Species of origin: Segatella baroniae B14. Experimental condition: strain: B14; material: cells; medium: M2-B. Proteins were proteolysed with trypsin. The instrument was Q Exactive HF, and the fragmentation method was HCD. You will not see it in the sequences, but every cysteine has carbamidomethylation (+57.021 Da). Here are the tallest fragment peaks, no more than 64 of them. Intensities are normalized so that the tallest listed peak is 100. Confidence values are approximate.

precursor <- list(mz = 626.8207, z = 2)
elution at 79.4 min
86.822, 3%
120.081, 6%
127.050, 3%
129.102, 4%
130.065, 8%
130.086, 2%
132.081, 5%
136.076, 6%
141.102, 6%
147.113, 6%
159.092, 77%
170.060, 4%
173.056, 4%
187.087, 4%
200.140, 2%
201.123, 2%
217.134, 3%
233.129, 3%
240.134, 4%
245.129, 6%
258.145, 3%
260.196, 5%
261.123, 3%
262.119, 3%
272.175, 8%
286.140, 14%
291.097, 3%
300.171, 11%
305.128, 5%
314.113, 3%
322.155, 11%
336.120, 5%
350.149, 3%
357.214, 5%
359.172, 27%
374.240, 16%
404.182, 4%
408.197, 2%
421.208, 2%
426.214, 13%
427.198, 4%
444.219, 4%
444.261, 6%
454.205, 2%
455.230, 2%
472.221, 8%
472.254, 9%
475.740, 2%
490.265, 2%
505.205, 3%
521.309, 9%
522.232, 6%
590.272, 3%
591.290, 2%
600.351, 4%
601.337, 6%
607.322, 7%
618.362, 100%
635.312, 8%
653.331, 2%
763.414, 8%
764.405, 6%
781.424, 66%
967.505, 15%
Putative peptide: GDLWYPFNLK
Estimated confidence: 99%
Mods: none
Chemical formula: C62H85N13O15
Theoretical neutral mass: 1251.6288 Da
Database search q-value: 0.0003
Explained peaks: 147.113 is y1 | 260.196 is y2 | 374.240 is y3 | 521.309 is y4 | 618.362 is y5 | 781.424 is y6 | 967.505 is y7 | 173.056 is b2 | 286.140 is b3 | 472.221 is b4 | 129.102 is y1-H2O | 130.086 is y1-NH3 | 357.214 is y3-NH3 | 601.337 is y5-NH3 | 764.405 is y6-NH3 | 475.740 is y7-NH3(2+) | 454.205 is b4-H2O | 258.145 is a3 | 217.134 is internal PF-CO | 233.129 is internal YP-CO | 245.129 is internal PF | 261.123 is internal YP | 262.119 is internal FN | 272.175 is internal LW-CO | 300.171 is internal LW | 322.155 is internal WY-CO | 350.149 is internal WY | 359.172 is internal PFN | 472.254 is internal PFNL | 522.232 is internal YPFN | 120.081 is imm(F) | 136.076 is imm(Y) | 159.092 is imm(W)